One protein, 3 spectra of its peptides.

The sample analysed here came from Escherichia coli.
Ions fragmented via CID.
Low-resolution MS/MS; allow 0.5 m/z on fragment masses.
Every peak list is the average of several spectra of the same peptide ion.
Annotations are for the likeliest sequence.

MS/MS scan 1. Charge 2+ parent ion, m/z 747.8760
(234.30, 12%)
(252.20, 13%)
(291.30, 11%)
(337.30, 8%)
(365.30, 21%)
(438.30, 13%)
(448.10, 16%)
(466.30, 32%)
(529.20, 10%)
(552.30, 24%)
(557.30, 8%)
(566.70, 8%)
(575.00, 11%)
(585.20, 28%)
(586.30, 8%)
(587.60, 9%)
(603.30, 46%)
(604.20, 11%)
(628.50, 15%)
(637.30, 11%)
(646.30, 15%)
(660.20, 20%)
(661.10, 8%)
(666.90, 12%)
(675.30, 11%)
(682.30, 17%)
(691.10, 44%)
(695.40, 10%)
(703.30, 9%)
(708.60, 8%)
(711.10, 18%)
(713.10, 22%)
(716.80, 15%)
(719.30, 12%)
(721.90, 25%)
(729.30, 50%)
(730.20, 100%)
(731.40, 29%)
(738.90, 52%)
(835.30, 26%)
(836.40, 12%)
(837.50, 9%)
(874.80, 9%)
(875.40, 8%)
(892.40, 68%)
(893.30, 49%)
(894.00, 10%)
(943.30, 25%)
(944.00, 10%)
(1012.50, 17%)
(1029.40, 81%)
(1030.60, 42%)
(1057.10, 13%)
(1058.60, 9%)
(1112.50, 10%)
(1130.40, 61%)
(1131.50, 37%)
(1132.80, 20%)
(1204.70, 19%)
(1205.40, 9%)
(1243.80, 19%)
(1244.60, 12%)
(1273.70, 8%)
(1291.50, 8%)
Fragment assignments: 1029.40: y10, 892.40: y9, 1130.40: y11, 738.90: precursor-H2O++, 729.30: b8-H2O, 893.30: y9 isotope, 603.30: b6, 691.10: y13++, 1030.60: y10 isotope, 1131.50: y11 isotope, 466.30: b5, 585.20: b6-H2O, 835.30: y8, 943.30: b10, 552.30: y5, 365.30: b4, 660.20: b7, 1243.80: y12, 1204.70: b12, 1012.50: y10-NH3, 448.10: b5-H2O, 438.30: y4 or a5, 252.20: b3, 719.30: y14++ or a8, 836.40: y8 isotope, 291.30: y3, 604.20: b6 isotope, 1112.50: y11-H2O, 661.10: b7 isotope, 337.30: a4, 875.40: y9-NH3, 1273.70: b13-H2O, 1291.50: b13, 586.30: b6-H2O isotope
Shortlist:
1) GGHLTHGSPVNFSGK (0.99)

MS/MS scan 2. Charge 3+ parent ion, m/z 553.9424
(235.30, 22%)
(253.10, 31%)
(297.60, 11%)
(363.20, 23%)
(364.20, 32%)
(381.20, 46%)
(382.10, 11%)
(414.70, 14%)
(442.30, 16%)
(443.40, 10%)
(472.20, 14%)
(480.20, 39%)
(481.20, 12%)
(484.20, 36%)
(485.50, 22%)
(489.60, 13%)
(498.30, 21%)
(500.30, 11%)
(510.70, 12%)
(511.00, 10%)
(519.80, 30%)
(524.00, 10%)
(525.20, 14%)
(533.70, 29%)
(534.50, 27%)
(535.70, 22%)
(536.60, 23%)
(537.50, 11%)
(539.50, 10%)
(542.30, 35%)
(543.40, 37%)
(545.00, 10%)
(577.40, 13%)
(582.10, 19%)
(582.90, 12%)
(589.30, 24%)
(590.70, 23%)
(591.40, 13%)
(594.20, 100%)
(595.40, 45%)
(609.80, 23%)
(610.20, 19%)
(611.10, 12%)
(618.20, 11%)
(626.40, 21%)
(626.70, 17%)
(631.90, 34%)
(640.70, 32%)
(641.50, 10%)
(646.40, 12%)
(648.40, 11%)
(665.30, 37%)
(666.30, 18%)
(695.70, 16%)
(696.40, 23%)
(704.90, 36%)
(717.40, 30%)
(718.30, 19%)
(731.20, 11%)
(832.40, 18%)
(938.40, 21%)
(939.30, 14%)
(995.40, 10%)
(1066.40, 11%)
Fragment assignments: 594.20: y5, 381.20: y3, 480.20: y4, 665.30: y6, 640.70: b12++, 253.10: y2, 717.40: b7, 533.70: b10++, 589.30: b5, 609.80: y11++, 590.70: b11++, 498.30: b9++, 832.40: b8, 442.30: b4, 472.20: y8++, 414.70: y7++, 481.20: y4 isotope, 646.40: b6, 1066.40: b10, 297.60: y5++, 382.10: y3 isotope, 995.40: b9
Shortlist:
1) AKELFGADYANVQPH (0.99)

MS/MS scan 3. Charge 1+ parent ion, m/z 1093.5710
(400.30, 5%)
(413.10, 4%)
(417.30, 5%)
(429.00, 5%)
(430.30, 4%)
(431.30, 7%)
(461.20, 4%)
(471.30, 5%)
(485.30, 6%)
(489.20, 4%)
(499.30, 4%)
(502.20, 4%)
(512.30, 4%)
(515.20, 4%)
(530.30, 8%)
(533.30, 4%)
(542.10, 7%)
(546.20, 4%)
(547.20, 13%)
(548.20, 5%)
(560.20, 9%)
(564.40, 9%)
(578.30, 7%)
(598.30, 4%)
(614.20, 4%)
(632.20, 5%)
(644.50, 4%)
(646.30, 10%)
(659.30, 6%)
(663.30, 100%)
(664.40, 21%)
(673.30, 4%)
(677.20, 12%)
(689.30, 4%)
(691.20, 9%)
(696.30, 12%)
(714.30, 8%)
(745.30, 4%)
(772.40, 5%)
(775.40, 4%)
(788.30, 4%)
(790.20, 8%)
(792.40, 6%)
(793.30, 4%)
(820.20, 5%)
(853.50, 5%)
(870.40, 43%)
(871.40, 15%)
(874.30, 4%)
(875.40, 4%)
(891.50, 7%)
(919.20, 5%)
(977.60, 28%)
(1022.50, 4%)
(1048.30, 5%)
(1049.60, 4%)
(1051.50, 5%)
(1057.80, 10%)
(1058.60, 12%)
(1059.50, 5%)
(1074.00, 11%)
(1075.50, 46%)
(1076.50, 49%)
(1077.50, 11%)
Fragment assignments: 663.30: y5, 1076.50: precursor-NH3, 1075.50: precursor-H2O, 664.40: y5 isotope, 547.20: y4-NH3, 677.20: b6, 646.30: y5-NH3, 564.40: y4, 548.20: y4-NH3 isotope
Shortlist:
1) AMVEVFLER (0.99)

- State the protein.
  Serine hydroxymethyltransferase (glyA, P0A825).

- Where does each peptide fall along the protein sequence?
  AKELFGADYANVQPH (82-96), GGHLTHGSPVNFSGK (124-138), AMVEVFLER (297-305).

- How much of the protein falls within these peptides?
  Together they cover 39 out of 417 residues (9%).